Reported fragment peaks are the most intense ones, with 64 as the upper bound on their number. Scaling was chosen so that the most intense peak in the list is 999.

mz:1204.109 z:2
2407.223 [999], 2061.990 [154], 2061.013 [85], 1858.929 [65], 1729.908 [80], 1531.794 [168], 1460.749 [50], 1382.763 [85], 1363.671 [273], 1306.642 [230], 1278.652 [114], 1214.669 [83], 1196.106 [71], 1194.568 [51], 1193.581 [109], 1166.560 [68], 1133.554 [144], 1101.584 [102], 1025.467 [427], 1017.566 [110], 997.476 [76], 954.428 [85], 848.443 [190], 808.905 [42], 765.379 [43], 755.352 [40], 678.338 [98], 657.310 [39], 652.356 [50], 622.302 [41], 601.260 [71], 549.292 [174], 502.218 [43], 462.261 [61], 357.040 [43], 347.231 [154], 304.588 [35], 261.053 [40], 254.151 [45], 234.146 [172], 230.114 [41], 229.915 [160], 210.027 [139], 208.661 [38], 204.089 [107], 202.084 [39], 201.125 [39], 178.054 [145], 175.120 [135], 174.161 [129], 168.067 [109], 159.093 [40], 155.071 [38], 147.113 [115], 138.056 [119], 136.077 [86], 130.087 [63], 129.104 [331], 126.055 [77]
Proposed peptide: EEDARPNAAAPALGPVGLESDLSK
Conf.: firm, 99%
Lower-ranked matches: n/a
Mods: none; Matched intensity: 64%; Bond coverage: 16 of 23; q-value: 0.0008; Protein's organism: Homo sapiens
Assigned peaks:
- 129.10: y(1)-H2O+
- 130.09: y(1)-NH3+
- 147.11: y(1)+
- 234.15: y(2)+
- 254.15: internal GPV
- 347.23: y(3)+
- 462.26: y(4)+
- 549.29: y(5)+
- 601.26: b(5)+
- 678.34: y(6)+
- 808.91: b(17)++
- 848.44: y(8)+
- 954.43: b(9)+
- 997.48: a(10)+
- 1017.57: y(21)++
- 1025.47: b(10)+
- 1101.58: y(11)+
- 1193.58: b(12)+
- 1214.67: y(12)+
- 1278.65: a(13)+
- 1306.64: b(13)+
- 1363.67: b(14)+
- 1382.76: y(14)+
- 1460.75: b(15)+
- 1729.91: b(18)+
- 1858.93: b(19)+
- 2061.01: b(21)+
- 2407.22: precursor+

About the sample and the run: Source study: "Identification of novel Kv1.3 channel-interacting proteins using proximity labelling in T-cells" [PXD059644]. The analysed material came from Homo sapiens. Recorded for this sample: strain: Jurkat clone E6-1; material: cells; medium: RPMI-1640 with 10% FBS. Digestion was done with trypsin. Mass spectrometer used: Q Exactive. Fragment peaks have been charge-reduced to 1+ wherever their charge could be determined.